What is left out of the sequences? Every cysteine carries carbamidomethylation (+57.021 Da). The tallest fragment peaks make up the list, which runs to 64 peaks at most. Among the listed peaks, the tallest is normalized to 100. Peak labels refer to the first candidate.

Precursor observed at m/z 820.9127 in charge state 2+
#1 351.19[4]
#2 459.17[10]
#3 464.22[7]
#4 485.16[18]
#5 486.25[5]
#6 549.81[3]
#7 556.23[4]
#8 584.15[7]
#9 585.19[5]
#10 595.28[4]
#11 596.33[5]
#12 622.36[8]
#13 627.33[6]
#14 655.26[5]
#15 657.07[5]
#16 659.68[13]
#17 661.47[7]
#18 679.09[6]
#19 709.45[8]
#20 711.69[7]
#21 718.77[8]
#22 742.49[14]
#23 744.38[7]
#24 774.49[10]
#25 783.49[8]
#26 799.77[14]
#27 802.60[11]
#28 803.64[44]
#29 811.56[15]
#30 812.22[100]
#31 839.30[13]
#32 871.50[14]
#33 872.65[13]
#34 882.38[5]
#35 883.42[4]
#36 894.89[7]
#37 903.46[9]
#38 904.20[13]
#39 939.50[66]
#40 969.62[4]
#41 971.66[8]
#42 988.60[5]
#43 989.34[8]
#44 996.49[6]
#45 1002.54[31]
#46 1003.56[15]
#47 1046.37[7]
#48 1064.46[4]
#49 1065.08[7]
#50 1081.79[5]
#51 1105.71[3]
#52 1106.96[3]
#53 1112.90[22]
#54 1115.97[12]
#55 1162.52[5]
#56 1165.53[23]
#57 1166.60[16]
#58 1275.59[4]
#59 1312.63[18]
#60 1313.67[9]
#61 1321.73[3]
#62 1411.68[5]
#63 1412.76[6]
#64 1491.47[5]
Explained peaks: parent-H2O++ = 812.22 | y8 = 1002.54 | y9 = 1165.53 | y10 = 1312.63 | y9 13C = 1166.60 | y8 13C = 1003.56 | y7 = 871.50 | y6 = 742.49 | b4-NH3 = 459.17 | y10 13C = 1313.67 | b5-NH3 = 622.36 | y4 = 464.22 | y5 = 627.33 | b8-H2O = 996.49 | y10++ = 657.07 | y11 = 1411.68 | b7-NH3 = 882.38 | y3 = 351.19
ID: QTVFYMEDYLTVK[Label:2H(4)] (confident, 99%)
Modifications: a SILAC label on K13; Share of listed intensity explained: 40%; Backbone bonds with an ion: 9 of 12

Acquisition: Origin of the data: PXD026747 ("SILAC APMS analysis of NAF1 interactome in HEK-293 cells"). Organism(s): Homo sapiens. Experimental condition: strain: Flp-In T-REx 293; material: cells; time: 3 h induction. Digest: trypsin. Data acquired on LTQ Orbitrap Elite. Fragment masses are of low resolution, good to about 0.5 m/z.